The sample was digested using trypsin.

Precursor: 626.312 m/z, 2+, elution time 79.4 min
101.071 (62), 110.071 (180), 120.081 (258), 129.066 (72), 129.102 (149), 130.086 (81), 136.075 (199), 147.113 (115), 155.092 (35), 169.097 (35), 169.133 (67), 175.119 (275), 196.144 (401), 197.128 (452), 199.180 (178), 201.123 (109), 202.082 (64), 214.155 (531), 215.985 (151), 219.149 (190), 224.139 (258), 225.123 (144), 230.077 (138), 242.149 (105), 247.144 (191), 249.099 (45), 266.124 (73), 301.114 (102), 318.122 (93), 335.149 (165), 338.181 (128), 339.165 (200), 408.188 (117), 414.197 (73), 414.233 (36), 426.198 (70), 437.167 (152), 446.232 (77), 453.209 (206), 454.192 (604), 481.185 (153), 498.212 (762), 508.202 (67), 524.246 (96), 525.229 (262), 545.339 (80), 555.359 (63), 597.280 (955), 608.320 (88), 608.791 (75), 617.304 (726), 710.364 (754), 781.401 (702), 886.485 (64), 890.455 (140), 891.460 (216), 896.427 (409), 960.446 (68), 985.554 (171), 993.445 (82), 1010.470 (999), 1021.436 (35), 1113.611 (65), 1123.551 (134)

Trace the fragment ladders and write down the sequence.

The 2+ precursor at m/z 626.312 corresponds to a neutral mass of 1250.609 Da.

y ladder, read from the C-terminal end, beginning with water plus a proton (19.018):
y1 175.119: +156.101 = R
y2 335.149: +160.030 = C(+57.02)
y3 498.212: +163.063 = Y
y4 597.280: +99.068 = V
y5 710.364: +113.084 = L/I
y6 781.401: +71.037 = A
y7 896.427: +115.026 = D
y8 1010.470: +114.043 = N
y9 1123.551: +113.081 = L/I
Between the last y ion and the whole peptide (MH+): 128.07 = Q

Matched peptide: QLNDALVYC[+57.0215]R. Calculated mass: 1250.608 Da. Note that the steps do not separate L from I.

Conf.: very high, 99%
Peak assignments: 1010.470 y(8) | 597.280 y(4) | 498.212 y(3) | 710.364 y(5) | 617.304 prec-H2O(2+) | 781.401 y(6) | 454.192 b(4)-NH3 | 214.155 a(2) | 896.427 y(7) | 175.119 y(1) | 525.229 b(5)-NH3 | 224.139 b(2)-H2O | 453.209 b(4)-H2O | 339.165 b(3)-NH3 | 136.075 imm Y | 335.149 y(2) | 481.185 y(3)-NH3 | 225.123 b(2)-NH3 | 230.077 internal ND | 1123.551 y(9) | 338.181 b(3)-H2O | 242.149 b(2) | 301.114 internal NDA | 524.246 b(5)-H2O | 318.122 y(2)-NH3 | 993.445 y(8)-NH3 | 414.197 internal LNDA | 202.082 internal ND-CO | 101.071 a(1)